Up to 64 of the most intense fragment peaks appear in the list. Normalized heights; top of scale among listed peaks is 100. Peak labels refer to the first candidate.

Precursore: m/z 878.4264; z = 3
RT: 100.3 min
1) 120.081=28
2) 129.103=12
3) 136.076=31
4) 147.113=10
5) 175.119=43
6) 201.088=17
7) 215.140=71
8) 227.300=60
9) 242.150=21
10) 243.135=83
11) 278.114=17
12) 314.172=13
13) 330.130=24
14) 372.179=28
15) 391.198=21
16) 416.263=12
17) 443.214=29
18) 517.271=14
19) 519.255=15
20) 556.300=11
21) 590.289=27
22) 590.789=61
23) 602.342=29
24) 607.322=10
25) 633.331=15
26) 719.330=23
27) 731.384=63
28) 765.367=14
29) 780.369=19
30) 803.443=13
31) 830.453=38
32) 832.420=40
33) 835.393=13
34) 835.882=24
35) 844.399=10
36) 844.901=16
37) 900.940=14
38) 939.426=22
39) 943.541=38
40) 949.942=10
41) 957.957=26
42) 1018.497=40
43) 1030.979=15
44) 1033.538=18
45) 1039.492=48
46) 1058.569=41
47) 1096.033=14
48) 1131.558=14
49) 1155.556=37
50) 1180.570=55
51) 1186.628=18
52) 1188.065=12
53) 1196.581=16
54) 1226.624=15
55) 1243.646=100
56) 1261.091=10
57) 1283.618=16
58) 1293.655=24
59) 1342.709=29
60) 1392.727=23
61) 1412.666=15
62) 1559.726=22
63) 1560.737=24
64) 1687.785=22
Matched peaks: y1 (175.119), y3 (391.198), y4 (519.255), y5 (590.289), y6 (719.330), y7 (832.420), y8 (1018.497), y9 (1155.556), y10 (1283.618), y11 (1412.666), y12 (1559.726), y12²⁺ (780.369), y13 (1687.785), y13²⁺ (844.399), y14²⁺ (900.940), y16²⁺ (1039.492), y17²⁺ (1096.033), y18²⁺ (1131.558), b2 (243.135), b3 (372.179), b4 (443.214), b5 (556.300), y13-H2O²⁺ (835.393), y13-NH3²⁺ (835.882), y16-NH3²⁺ (1030.979), a2 (215.140), internal EA (201.088), internal IQ (242.150), internal YN (278.114), internal EAL (314.172), internal EEA (330.130), imm. F (120.081), imm. Y (136.076), y13²⁺ isotope (844.901), y12 isotope (1560.737)
Hits: {"LEEALYNIQFEQHWLEAQTDR": "99%"}
Elemental formula: C118H173N31O38; Explained intensity: 53%; Bonds covered: 17 of 20; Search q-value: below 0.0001

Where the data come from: The sample under study is from Arabidopsis thaliana. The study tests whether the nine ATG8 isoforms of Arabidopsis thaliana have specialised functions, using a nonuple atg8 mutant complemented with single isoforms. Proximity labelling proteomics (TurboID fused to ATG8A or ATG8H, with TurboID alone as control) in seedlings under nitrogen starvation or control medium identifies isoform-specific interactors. Sample conditions: strain: Col-0; material: seedlings, 7-day-old; extract: streptavidin pull-down of biotinylated proteins, on-bead trypsin digest. The digestion used trypsin. Fragmentation by HCD; spectra measured on Orbitrap Exploris 480.